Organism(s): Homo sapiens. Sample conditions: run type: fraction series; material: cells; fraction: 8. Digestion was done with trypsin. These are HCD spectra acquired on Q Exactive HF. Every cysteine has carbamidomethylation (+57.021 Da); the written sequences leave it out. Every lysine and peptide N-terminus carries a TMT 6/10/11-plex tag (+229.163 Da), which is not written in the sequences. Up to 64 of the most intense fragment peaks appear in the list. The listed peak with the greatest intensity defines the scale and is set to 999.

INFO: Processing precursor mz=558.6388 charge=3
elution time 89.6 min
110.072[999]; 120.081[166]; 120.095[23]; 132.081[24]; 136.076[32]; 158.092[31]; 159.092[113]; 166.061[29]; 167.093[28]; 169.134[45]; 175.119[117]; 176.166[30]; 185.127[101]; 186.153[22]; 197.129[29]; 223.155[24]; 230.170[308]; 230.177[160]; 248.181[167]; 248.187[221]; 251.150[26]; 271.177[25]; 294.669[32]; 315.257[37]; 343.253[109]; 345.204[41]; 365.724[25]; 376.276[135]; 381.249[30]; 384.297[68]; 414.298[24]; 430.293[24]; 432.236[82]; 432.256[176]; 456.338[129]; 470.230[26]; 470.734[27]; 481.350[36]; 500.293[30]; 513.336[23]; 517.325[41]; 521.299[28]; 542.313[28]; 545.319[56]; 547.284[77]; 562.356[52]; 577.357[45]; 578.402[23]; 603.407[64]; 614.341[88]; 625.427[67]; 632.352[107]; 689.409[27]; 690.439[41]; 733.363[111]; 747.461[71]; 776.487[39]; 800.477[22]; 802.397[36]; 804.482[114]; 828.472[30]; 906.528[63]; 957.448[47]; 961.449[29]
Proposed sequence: LLFSGGHWDGSLR (confidence 0.99)
Modified residues: only the fixed ones; Elemental formula: C74[13C]4H117N20[15N]O20; Calculated mass: 1672.8888 Da; Mass error: +3.4 ppm; Share of listed intensity explained: 54%; Source protein: Neurobeachin-like protein 2 (NBEAL2, Q6ZNJ1); Protein positions: 2473-2485; Protein's organism: Homo sapiens; Observed mass: 1672.895 Da; Order not fixed by the main ion series: G10-L12
Ions assigned: Imm-H 110.072, Imm-F 120.081, y1-NH3 158.092, Imm-W 159.092, y1 175.119, whole tag 230.170, y2-NH3 271.177, a1 315.257, b1 343.253, y4 432.256, b2 456.338, y5 547.284, b3 603.407, b4 690.439, y6 733.363, b5 747.461, a6 776.487, b6 804.482